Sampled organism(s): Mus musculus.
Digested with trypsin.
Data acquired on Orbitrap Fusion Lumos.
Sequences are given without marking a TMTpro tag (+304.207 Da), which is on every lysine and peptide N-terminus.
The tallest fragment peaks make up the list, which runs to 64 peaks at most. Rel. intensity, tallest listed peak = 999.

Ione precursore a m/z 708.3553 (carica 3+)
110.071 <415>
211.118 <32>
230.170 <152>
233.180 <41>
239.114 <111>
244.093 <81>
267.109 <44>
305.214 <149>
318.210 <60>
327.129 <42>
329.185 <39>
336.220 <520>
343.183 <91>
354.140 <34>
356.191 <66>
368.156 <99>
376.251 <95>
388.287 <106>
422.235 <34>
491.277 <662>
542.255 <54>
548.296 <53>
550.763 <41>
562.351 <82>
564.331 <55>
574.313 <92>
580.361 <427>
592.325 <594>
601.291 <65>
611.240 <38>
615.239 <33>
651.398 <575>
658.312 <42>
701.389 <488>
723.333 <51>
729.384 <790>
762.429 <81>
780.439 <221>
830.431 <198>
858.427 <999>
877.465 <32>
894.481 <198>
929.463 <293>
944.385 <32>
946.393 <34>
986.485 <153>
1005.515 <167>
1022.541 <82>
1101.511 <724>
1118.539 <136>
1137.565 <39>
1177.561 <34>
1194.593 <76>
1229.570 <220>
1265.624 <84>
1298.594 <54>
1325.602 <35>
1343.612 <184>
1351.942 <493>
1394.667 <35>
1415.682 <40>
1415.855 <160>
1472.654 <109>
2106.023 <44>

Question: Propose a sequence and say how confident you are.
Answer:
  ADTHEAGDQNEAEK, probability 99%

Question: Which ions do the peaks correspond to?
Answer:
* 580.361 = y2+
* 651.398 = y3+
* 780.439 = y4+
* 894.481 = y5+
* 1022.541 = y6+
* 1137.565 = y7+
* 1194.593 = y8+
* 1265.624 = y9+
* 1394.667 = y10+
* 376.251 = b1+
* 491.277 = b2+
* 592.325 = b3+
* 729.384 = b4+
* 858.427 = b5+
* 929.463 = b6+
* 986.485 = b7+
* 1101.511 = b8+
* 1229.570 = b9+
* 1343.612 = b10+
* 1472.654 = b11+
* 562.351 = y2-H2O+
* 762.429 = y4-H2O+
* 877.465 = y5-NH3+
* 1005.515 = y6-NH3+
* 1177.561 = y8-NH3+
* 574.313 = b3-H2O+
* 356.191 = b4-H2O++
* 542.255 = b8-H2O++
* 1325.602 = b10-H2O+
* 564.331 = a3+
* 701.389 = a4+
* 830.431 = a5+
* 211.118 = int(TH-CO)
* 239.114 = int(TH)
* 244.093 = int(DQ)
* 267.109 = int(HE)
* 354.140 = int(DTH)
* 368.156 = int(THE)
* 110.071 = imm. H
* 305.214 = cleaved tag

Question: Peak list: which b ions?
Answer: b1, b2, b3, b4, b5, b6, b7, b8, b9, b10 and b11.

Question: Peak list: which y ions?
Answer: y2, y3, y4, y5, y6, y7, y8, y9 and y10.